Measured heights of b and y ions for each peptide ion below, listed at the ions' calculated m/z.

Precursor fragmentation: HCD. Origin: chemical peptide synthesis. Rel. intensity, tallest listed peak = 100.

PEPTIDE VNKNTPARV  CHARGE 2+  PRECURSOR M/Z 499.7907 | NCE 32
(118.0863,1.0) y(1)
(214.1186,6.0) b(2)
(274.1874,2.0) y(2)
(342.2136,2.0) b(3)
(345.2245,1.0) y(3)
(393.2350,44.0) y(7)²⁺
(441.2512,4.0) b(8)²⁺
(442.2773,38.0) y(4)
(450.2565,27.0) y(8)²⁺
(456.2565,6.0) b(4)
(543.3250,38.0) y(5)
(557.3042,2.0) b(5)
(657.3679,100.0) y(6)
(785.4628,52.0) y(7)
(899.5057,5.0) y(8)

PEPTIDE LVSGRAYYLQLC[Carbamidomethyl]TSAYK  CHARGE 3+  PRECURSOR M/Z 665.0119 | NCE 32
(147.1128,63.6) y(1)
(213.1598,41.4) b(2)
(310.1761,44.4) y(2)
(374.2110,5.1) b(7)²⁺
(381.2133,23.2) y(3)
(455.7427,5.1) b(8)²⁺
(468.2453,29.3) y(4)
(512.2847,4.0) b(9)²⁺
(569.2930,40.4) y(5)
(576.3140,7.1) b(10)²⁺
(632.8561,6.1) b(11)²⁺
(729.3236,69.7) y(6)
(747.4148,33.3) b(7)
(806.9113,4.0) b(14)²⁺
(842.4077,69.7) y(7)
(847.4219,4.0) y(14)²⁺
(890.9380,100.0) y(15)²⁺
(910.4781,76.8) b(8)
(940.4722,37.4) y(16)²⁺
(970.4662,32.3) y(8)
(1023.5622,44.4) b(9)
(1083.5503,10.1) y(9)
(1151.6207,26.3) b(10)

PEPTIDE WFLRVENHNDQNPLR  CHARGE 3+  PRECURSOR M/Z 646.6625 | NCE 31
(175.1190,55.2) y(1)
(288.2030,3.4) y(2)
(334.1550,10.3) b(2)
(385.2558,41.4) y(3)
(497.2467,37.9) y(8)²⁺
(499.2987,27.6) y(4)
(541.7802,37.9) b(8)²⁺
(554.2681,24.1) y(9)²⁺
(598.8016,51.7) b(9)²⁺
(603.3401,20.7) b(4)
(627.3573,75.9) y(5)
(656.3151,48.3) b(10)²⁺
(668.3237,3.4) y(11)²⁺
(702.4086,3.4) b(5)
(720.3444,17.2) b(11)²⁺
(742.3842,82.8) y(6)
(746.3742,17.2) y(12)²⁺
(777.3658,44.8) b(12)²⁺
(802.9162,65.5) y(13)²⁺
(825.8922,6.9) b(13)²⁺
(831.4512,58.6) b(6)
(856.4272,100.0) y(7)
(876.4504,58.6) y(14)²⁺
(882.4343,6.9) b(14)²⁺
(945.4941,79.3) b(7)
(993.4861,6.9) y(8)
(1082.5530,20.7) b(8)
(1107.5291,3.4) y(9)

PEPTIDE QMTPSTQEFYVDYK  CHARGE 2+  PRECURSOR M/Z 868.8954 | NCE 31
(147.1128,25.0) y(1)
(260.1064,61.0) b(2)
(310.1761,84.0) y(2)
(361.1540,60.0) b(3)
(425.2031,48.0) y(3)
(524.2715,26.0) y(4)
(687.3348,36.0) y(5)
(688.8221,47.0) y(11)²⁺
(739.3459,13.0) y(12)²⁺
(834.4033,35.0) y(6)
(963.4458,26.0) y(7)
(1050.4561,3.0) b(9)
(1091.5044,16.0) y(8)
(1192.5521,25.0) y(9)
(1279.5841,24.0) y(10)
(1376.6368,100.0) y(11)
(1477.6846,24.0) y(12)

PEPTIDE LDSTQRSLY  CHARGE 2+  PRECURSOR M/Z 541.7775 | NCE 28
(182.0812,85.0) y(1)
(229.1183,46.0) b(2)
(316.1503,6.0) b(3)
(394.6985,14.0) b(7)²⁺
(538.2984,15.0) y(4)
(666.3569,25.0) y(5)
(701.3577,11.0) b(6)
(767.4046,25.0) y(6)
(788.3897,23.0) b(7)
(854.4366,100.0) y(7)
(901.4738,34.0) b(8)
(969.4636,57.0) y(8)

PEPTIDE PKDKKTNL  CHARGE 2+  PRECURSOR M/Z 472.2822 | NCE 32
(132.1019,6.0) y(1)
(226.1550,45.0) b(2)
(246.1448,12.0) y(2)
(341.1819,20.0) b(3)
(347.1925,6.0) y(3)
(349.7134,7.0) b(6)²⁺
(406.7349,37.0) b(7)²⁺
(423.7558,55.0) y(7)²⁺
(469.2769,13.0) b(4)
(475.2875,25.0) y(4)
(597.3719,14.0) b(5)
(603.3824,29.0) y(5)
(698.4196,14.0) b(6)
(718.4094,100.0) y(6)
(812.4625,7.0) b(7)
(846.5043,71.0) y(7)

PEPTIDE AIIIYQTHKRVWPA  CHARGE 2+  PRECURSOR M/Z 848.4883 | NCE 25
(185.1284,7.0) b(2)
(187.1077,15.0) y(2)
(298.2125,18.0) b(3)
(373.1870,9.0) y(3)
(411.2966,8.0) b(4)
(628.3566,9.0) y(5)
(643.3436,7.0) y(10)²⁺
(662.3984,5.0) b(11)²⁺
(699.8857,14.0) y(11)²⁺
(755.4380,100.0) b(12)²⁺
(756.4277,16.0) y(12)²⁺
(803.9645,11.0) b(13)²⁺
(893.5104,6.0) y(7)
(994.5581,10.0) y(8)
(1122.6167,8.0) y(9)
(1285.6801,13.0) y(10)
(1323.7896,6.0) b(11)
(1398.7640,7.0) y(11)
(1509.8689,5.0) b(12)

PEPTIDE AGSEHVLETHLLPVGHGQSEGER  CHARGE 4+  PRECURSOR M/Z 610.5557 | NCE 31
(129.0659,7.1) b(2)
(175.1190,21.4) y(1)
(216.0979,7.1) b(3)
(361.1830,7.1) y(3)
(450.2019,9.5) y(8)²⁺
(478.7127,14.3) y(9)²⁺
(482.1994,7.1) b(5)
(490.2256,4.8) y(4)
(505.9269,7.1) y(14)³⁺
(528.2469,4.8) y(10)²⁺
(531.2542,42.8) b(10)²⁺
(539.6095,19.0) y(15)³⁺
(576.7733,100.0) y(11)²⁺
(578.9689,9.5) b(17)³⁺
(581.2678,9.5) b(6)
(587.7962,31.0) b(11)²⁺
(620.3184,11.9) y(17)³⁺
(633.3153,50.0) y(12)²⁺
(644.3383,23.8) b(12)²⁺
(650.6658,4.8) b(19)³⁺
(653.3412,11.9) y(18)³⁺
(689.8573,19.0) y(13)²⁺
(699.0275,9.5) y(19)³⁺
(705.3162,9.5) y(6)
(758.3868,4.8) y(14)²⁺
(762.3376,33.3) y(7)
(770.9095,7.1) b(15)²⁺
(790.0595,4.8) y(22)³⁺
(808.9106,7.1) y(15)²⁺
(823.3945,16.7) b(8)
(924.4421,16.7) b(9)
(929.9739,4.8) y(17)²⁺
(956.4180,9.5) y(9)
(975.4951,4.8) b(19)²⁺
(1061.5011,4.8) b(10)
(1152.5392,7.1) y(11)
(1287.6692,4.8) b(12)

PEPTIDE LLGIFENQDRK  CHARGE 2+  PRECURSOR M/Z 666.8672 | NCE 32
(147.1128,20.0) y(1)
(227.1754,39.0) b(2)
(284.1969,70.0) b(3)
(303.2139,22.0) y(2)
(330.6748,1.0) y(5)²⁺
(395.1961,2.0) y(6)²⁺
(397.2809,5.0) b(4)
(418.2408,4.0) y(3)
(468.7303,23.0) y(7)²⁺
(525.2723,9.0) y(8)²⁺
(546.2994,5.0) y(4)
(553.7831,47.0) y(9)²⁺
(610.3251,31.0) y(10)²⁺
(660.3423,29.0) y(5)
(789.3849,34.0) y(6)
(936.4534,100.0) y(7)
(1049.5375,9.0) y(8)
(1106.5588,79.0) y(9)
(1186.6215,1.0) b(10)
(1219.6429,5.0) y(10)